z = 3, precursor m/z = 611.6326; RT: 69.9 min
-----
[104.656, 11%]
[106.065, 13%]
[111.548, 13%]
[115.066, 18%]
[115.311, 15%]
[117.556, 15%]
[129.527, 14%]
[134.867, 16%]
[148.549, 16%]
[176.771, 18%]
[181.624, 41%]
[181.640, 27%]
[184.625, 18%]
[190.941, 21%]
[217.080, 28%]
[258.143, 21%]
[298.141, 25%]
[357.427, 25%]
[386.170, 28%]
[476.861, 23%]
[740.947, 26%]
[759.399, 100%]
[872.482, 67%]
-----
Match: DTVSDDTQVLGNVDVQK (0.60); alternatively other (0.40)
Measured neutral mass: 1831.876 Da
Peaks accounted for: 759.399 is y7, 872.482 is y8, 217.080 is b2, 258.143 is y2-17, 298.141 is b3-18

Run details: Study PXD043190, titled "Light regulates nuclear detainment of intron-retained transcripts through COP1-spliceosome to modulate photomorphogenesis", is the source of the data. The sample analysed here came from Arabidopsis thaliana. The sample: genotype: DCS2 overexpression (YFP tag); treatment: immunoprecipitation bait DCS2 (YFP tag). Cleaved with trypsin. Precursors were fragmented using HCD; instrument: Orbitrap Fusion.